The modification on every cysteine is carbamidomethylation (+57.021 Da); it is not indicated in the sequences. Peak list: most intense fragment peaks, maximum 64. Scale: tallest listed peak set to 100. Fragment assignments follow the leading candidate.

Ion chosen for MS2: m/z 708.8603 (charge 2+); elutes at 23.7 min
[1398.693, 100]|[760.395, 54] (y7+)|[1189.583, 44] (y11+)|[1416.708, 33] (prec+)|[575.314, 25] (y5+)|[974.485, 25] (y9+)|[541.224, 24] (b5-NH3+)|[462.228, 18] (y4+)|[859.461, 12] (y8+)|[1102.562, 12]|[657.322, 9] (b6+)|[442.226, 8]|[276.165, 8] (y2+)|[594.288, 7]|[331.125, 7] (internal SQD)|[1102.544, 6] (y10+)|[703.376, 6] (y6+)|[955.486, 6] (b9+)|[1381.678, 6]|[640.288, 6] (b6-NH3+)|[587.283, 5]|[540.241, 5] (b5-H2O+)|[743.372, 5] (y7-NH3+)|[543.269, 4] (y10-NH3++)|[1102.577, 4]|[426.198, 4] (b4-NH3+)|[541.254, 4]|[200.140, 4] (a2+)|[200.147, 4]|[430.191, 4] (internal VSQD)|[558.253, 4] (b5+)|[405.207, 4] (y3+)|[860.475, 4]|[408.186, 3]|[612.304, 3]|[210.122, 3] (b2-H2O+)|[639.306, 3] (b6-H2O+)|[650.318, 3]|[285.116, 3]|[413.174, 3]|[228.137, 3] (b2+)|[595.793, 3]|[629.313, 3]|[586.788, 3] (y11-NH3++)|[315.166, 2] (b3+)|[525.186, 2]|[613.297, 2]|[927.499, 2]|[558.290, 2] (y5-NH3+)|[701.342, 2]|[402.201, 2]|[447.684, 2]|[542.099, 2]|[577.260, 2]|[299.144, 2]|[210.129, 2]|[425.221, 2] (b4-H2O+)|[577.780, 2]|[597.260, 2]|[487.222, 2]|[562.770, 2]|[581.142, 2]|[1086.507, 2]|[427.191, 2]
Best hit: QVSQDVGQLGETR (confidence 0.99)
PTMs: none
Formula: C57H97N19O23
Theoretical neutral mass: 1415.7005 Da
Precursor mass error: +3.9 ppm
Backbone bonds with an ion: 10 of 12
Neutral mass: 1415.706 Da

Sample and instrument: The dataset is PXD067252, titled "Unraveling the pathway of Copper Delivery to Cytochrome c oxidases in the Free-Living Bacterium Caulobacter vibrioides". The biological source of the sample is Caulobacter vibrioides NA1000. Sample conditions: strain: NA1000; material: whole cells. The digestion used trypsin. The measurements were made on timsTOF Pro.